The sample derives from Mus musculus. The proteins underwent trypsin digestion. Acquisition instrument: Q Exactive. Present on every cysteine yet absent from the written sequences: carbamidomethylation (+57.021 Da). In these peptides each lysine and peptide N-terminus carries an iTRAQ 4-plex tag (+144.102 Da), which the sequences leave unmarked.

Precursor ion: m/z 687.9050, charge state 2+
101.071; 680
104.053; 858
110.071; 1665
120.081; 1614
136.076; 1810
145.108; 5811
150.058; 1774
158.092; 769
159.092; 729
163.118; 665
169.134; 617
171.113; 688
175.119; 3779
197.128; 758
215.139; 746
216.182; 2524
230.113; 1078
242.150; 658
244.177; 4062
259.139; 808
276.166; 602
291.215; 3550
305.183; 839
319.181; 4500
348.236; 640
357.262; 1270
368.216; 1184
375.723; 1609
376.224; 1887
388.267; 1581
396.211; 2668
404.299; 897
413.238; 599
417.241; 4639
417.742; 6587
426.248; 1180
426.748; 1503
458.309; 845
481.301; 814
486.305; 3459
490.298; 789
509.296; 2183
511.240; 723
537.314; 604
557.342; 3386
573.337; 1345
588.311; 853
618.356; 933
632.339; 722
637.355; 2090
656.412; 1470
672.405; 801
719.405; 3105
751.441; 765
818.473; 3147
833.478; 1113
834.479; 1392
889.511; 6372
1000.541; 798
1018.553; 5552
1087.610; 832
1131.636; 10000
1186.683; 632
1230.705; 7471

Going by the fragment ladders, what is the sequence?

With m/z 687.9050 and charge 2+, the precursor has a neutral mass of 1373.795 Da.

y ions in order from the C-terminus, measured from water plus a proton (19.018):
y1 175.119: +156.101 = R
y2 276.166: +101.047 = T
y4 490.298: +214.132 = tentatively L/I + T, order unknown
y5 618.356: +128.058 = Q
y6 719.405: +101.049 = T
y7 818.473: +99.068 = V
y8 889.511: +71.038 = A
y9 1018.553: +129.042 = E
y10 1131.636: +113.083 = L/I
How far from the last y ion to MH+? 243.17 = V with the terminal +144.10

Starting from a proton (1.007), the b series reads from the N-terminus:
b1 244.177: +243.170 = V with the terminal +144.10
b2 357.262: +113.085 = L/I
b3 486.305: +129.043 = E
b4 557.342: +71.037 = A
b5 656.412: +99.070 = V

Partial sequence: VLEAVTQ[gap 214.132]TR. Mass does not tell L from I, so L stands for either.

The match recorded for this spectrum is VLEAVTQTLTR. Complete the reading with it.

TL weighs 214.132, for the gap of 214.132.
Whole peptide: calculated 1373.800 Da, measured 1373.795.

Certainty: 99%
Ions assigned: 101.071 is immonium Q, 145.108 is cleaved tag, 158.092 is y1-NH3, 171.113 is internal-AV, 175.119 is y1, 197.128 is internal-TL-H2O, 215.139 is internal-TL, 216.182 is a1, 230.113 is internal-TQ, 244.177 is b1, 259.139 is y2-NH3, 276.166 is y2, 357.262 is b2, 413.238 is internal-LEAV, 458.309 is a3, 486.305 is b3, 490.298 is y4, 557.342 is b4, 618.356 is y5, 656.412 is b5, 719.405 is y6, 818.473 is y7, 889.511 is y8, 1000.541 is y9-H2O, 1018.553 is y9, 1131.636 is y10